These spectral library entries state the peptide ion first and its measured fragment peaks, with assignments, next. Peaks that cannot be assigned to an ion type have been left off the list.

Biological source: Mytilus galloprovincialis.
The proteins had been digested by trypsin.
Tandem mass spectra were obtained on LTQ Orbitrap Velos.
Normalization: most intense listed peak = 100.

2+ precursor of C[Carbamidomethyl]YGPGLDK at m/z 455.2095
127.0870,7 <internal-GP-CO>; 129.1020,13 <y1-H2O+>; 130.0860,7 <y1-NH3+>; 133.0430,13 <a1+>; 136.0760,21 <imm(Y)>;
147.1130,13 <y1+>; 155.0820,28 <internal-GP>; 212.1030,30 <internal-GPG>; 262.1390,31 <y2+>; 296.1060,100 <a2+>;
324.1010,10 <b2+>; 381.1220,10 <b3+>; 383.1930,11 <internal-PGLD>; 432.2450,10 <y4+>; 446.2050,11 <precursor-H2O++>;
529.2990,23 <y5+>; 586.3200,83 <y6+>; 749.3840,18 <y7+>
Estimated probability: 99%

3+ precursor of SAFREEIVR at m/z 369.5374
120.0810,23 <imm(F)>; 131.0810,23 <a2+>; 158.0920,8 <y1-NH3+>; 159.0760,12 <b2+>; 175.1190,33 <y1+>;
231.0970,4 <internal-EE-CO>; 257.1600,7 <y2-NH3+>; 259.0920,7 <internal-EE>; 274.1870,8 <y2+>; 304.1760,4 <internal-FR>;
387.2710,7 <y3+>; 401.2320,7 <y6++>; 474.7660,100 <y7++>; 510.2840,25 <y8++>; 516.3120,4 <y4+>;
562.2610,11 <internal-FREE>; 645.3570,5 <y5+>
Estimated probability: 99%

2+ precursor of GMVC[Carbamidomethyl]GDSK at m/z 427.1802
129.1020,6 <y1-H2O+>; 133.0420,5 <imm(C(cam))>; 147.1120,8 <y1+>; 161.0740,50 <a2+>; 189.0690,40 <b2+>;
216.1330,4 <y2-H2O+>; 218.0600,4 <internal-C[Carbamidomethyl]G>; 234.1440,38 <y2+>; 260.1060,7 <internal-VC[Carbamidomethyl]>; 288.1350,7 <b3+>;
333.0850,11 <internal-C[Carbamidomethyl]GD>; 333.1490,20 <y6++>; 349.1690,3 <y3+>; 406.1920,26 <y4+>; 420.1170,3 <internal-C[Carbamidomethyl]GDS>;
432.1540,10 <internal-VC[Carbamidomethyl]GD>; 566.2210,92 <y5+>; 647.2760,3 <y6-H2O+>; 665.2900,100 <y6+>
Estimated probability: 99%